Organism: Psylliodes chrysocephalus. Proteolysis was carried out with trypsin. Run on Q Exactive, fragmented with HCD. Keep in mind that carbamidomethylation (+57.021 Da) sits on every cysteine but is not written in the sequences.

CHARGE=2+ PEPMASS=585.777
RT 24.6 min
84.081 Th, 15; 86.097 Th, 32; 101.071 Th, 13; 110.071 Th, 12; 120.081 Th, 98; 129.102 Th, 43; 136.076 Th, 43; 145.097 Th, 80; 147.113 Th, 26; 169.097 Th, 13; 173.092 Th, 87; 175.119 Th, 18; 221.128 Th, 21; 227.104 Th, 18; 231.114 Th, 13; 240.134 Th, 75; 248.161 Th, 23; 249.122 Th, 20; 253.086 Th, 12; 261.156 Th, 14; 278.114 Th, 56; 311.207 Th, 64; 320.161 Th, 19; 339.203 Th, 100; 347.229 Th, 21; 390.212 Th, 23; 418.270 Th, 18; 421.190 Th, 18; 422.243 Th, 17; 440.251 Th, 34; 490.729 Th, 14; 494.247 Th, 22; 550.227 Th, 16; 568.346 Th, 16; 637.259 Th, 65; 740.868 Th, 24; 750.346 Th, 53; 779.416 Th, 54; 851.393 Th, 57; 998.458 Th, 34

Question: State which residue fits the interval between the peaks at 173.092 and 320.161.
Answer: Subtraction gives 147.069, which matches the residue mass of phenylalanine (F) (147.068).

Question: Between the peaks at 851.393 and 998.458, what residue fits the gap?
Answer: The residue matching the gap of 147.065 is phenylalanine (F), residue mass 147.068.

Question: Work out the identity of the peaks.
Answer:
ion	m/z
Imm-K-NH3	84.081
Imm-L/I	86.097
Imm-F	120.081
y1-H2O	129.102
a2	145.097
y1	147.113
b2	173.092
internal FT-CO	221.128
internal FT-H2O	231.114
internal FT	249.122
y2	261.156
b3	320.161
y3	421.190
y8-H2O++	490.729
y4	550.227
y5	637.259
y6	750.346
y7	851.393
y8	998.458

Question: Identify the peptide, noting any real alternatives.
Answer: TAFTLSECNK
Confidence: near certain, 99%
Other possibilities: none